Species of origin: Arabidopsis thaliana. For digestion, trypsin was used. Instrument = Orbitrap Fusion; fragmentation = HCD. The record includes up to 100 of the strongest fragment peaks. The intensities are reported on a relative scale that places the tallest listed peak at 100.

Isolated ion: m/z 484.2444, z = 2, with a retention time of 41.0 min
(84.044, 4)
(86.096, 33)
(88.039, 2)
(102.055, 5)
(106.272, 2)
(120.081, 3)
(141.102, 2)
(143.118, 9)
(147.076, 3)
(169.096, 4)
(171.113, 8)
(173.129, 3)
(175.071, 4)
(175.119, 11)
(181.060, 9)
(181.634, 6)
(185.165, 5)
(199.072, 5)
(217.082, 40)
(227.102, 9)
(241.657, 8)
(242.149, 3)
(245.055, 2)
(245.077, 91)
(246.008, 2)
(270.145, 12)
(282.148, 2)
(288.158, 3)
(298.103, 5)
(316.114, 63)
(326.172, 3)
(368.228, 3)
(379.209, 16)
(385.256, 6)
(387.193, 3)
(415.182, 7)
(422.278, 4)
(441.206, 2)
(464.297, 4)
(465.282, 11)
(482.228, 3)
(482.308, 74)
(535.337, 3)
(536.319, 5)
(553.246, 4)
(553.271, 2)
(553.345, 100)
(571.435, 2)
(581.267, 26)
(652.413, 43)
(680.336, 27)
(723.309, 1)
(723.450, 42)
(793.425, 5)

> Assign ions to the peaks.
  175.119 y_1 +R
  379.209 y_3 +GF
  581.267 y_5 +SD
  680.336 y_6 +V
  793.425 y_7 +I
  175.071 b_2 +SS
  288.158 b_3 +I
  270.145 b_3-H2O
  147.076 a_2
  86.096 imm(L/I)
  88.039 imm(D)
  120.081 imm(F)

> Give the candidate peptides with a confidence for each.
1. SSIVSDGFR 0.98